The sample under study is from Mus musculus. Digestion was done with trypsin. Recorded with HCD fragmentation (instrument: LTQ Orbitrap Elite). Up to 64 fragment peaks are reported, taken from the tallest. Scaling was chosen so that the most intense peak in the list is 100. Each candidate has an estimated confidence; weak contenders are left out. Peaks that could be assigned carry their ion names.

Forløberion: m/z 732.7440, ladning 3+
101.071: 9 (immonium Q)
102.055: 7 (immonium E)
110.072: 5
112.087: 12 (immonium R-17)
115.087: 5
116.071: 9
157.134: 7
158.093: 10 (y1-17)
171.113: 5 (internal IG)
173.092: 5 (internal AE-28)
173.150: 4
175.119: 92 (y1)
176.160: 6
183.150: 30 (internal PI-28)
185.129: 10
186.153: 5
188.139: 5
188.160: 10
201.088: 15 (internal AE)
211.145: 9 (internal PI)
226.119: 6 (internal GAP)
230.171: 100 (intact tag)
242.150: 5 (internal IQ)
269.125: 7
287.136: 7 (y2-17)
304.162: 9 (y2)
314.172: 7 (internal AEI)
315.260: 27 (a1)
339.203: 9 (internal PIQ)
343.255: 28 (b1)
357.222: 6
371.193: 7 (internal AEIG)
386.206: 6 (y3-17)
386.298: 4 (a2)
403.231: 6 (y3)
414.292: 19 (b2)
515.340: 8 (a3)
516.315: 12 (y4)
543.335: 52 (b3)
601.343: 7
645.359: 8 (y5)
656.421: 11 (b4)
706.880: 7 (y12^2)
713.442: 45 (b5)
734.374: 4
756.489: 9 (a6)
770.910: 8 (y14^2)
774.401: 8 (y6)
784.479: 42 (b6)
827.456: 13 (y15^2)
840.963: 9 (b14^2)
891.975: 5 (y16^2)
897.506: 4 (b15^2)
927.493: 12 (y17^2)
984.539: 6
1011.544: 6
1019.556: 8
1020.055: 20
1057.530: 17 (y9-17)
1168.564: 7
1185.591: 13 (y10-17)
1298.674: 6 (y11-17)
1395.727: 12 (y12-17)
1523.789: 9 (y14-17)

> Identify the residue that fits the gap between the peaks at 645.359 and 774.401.
Observed 129.042, residue mass 129.043, matched to glutamate (E).

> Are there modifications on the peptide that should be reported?
The answer is yes: a TMT 6/10/11-plex tag on the N-terminus.

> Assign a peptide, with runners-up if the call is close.
(tmt)-LAEIGAPIQGSREELVER
Conf.: 0.99

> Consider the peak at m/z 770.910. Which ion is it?
The m/z 770.910 peak is y14^2, meaning the last 14 residues (GAPIQGSREELVER), charge 2+.

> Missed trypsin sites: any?
1 (after R12).

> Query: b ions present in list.
b1, b2, b3, b4, b5, b6, b14 and b15.